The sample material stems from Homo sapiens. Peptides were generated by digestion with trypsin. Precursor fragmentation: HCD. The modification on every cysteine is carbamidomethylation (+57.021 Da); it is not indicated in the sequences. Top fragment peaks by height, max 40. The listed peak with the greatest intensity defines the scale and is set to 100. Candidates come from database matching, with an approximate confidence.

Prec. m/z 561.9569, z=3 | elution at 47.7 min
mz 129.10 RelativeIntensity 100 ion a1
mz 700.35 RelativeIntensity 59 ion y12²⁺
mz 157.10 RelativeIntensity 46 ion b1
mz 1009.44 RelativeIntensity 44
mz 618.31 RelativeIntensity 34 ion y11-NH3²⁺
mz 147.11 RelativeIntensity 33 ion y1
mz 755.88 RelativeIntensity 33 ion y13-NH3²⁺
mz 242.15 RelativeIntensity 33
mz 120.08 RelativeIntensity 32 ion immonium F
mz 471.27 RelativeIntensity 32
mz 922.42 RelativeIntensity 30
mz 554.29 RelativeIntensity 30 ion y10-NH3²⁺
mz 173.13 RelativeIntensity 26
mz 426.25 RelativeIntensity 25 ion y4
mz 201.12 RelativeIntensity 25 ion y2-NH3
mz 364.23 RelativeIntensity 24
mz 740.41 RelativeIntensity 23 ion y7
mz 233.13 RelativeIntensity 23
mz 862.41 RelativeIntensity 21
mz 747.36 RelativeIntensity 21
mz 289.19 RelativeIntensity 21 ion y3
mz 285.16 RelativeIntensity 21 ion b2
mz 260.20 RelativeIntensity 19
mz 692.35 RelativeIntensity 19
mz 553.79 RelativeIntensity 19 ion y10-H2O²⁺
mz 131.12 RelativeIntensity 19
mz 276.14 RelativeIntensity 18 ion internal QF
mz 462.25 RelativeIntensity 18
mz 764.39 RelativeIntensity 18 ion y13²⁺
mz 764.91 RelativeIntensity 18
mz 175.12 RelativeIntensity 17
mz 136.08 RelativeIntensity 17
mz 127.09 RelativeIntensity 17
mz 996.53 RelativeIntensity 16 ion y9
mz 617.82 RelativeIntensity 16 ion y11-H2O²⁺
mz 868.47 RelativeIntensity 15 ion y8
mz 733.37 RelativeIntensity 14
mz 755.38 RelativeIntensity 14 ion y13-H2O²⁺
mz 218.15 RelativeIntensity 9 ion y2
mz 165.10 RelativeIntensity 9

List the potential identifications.
(carb)-LQFQQQQNSIHAAK
Reliability: 99%

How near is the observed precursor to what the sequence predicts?
The expected m/z is 561.9569, making the error 0.0 ppm.

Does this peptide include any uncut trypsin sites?
Zero missed sites.